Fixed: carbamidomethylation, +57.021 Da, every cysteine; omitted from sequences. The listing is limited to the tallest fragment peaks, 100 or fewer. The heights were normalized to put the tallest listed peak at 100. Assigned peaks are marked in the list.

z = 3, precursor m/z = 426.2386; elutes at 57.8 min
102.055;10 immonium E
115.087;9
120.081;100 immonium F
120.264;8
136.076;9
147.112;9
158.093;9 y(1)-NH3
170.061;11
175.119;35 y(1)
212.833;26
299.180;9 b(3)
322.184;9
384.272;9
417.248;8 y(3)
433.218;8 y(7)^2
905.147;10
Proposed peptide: RAAITAFEELR
Est. probability: 0.90
Next best: none close
Elemental formula: C56H93N17O17
Theoretical neutral mass: 1275.6935 Da
Error: +0.3 ppm
Bonds covered: 4 of 10
Residues whose order the peaks leave open: R1-A3, T5-E8, E9-L10

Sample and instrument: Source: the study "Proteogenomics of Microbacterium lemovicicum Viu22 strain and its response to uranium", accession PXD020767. The biological source of the sample is Microbacterium sp. LEw-1055. The sample: strain: Viu22. The proteins had been digested by trypsin. Instrument | Q Exactive HF.